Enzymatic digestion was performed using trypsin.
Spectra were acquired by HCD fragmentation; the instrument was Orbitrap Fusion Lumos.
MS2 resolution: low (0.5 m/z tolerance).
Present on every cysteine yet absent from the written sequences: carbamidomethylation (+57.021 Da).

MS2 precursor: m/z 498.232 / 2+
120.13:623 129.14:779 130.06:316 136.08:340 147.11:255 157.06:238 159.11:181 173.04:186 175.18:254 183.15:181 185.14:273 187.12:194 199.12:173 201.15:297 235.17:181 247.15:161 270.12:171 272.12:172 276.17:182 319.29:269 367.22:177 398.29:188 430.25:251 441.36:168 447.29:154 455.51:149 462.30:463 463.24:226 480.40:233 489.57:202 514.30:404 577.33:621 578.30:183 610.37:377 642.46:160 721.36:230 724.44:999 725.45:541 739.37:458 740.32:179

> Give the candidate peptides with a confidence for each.
GDVFDWTR, 99%

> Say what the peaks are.
175.18 is y_1 | 276.17 is y_2 | 462.30 is y_3 | 577.33 is y_4 | 724.44 is y_5 | 173.04 is b_2 | 272.12 is b_3 | 489.57 is parent-H2O++ | 120.13 is imm F | 159.11 is imm W | 578.30 is y_4 iso1 | 725.45 is y_5 iso1

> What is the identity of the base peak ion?
m/z 724.44 is identified as y_5, representing the last 5 residues (FDWTR), charge 1+.